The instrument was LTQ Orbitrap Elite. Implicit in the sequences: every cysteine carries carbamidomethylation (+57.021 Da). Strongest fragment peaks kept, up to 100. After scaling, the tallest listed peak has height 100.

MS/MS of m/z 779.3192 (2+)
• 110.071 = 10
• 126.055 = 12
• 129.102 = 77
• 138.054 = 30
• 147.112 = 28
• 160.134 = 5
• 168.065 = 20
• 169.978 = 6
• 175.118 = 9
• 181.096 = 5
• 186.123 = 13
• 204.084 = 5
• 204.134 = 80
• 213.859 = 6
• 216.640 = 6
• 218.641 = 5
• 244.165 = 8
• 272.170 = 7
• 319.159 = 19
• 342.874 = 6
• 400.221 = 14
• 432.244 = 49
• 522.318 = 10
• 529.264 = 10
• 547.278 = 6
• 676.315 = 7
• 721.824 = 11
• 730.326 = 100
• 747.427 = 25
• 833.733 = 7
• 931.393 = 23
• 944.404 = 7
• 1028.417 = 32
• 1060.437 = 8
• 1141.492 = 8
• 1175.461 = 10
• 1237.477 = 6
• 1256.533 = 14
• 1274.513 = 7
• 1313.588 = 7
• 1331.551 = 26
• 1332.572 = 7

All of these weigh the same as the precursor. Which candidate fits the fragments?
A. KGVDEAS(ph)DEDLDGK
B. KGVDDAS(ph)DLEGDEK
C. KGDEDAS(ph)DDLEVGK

A, i.e. KGVDEAS(ph)DEDLDGK.

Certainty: 99%
Explained peaks: 147.112: y1 | 204.134: y2 | 319.159: y3 | 432.244: y4 | 547.278: y5 | 676.315: y6 | 186.123: b2 | 400.221: b4 | 529.264: b5 | 129.102: y1-18 | 931.393: y9-98 | 1060.437: y10-98 | 1175.461: y11-98 | 1274.513: y12-98 | 1331.551: y13-98 | 1028.417: b10-98 | 1141.492: b11-98 | 1256.533: b12-98 | 730.326: prec-98^2 | 1332.572: y13-98+i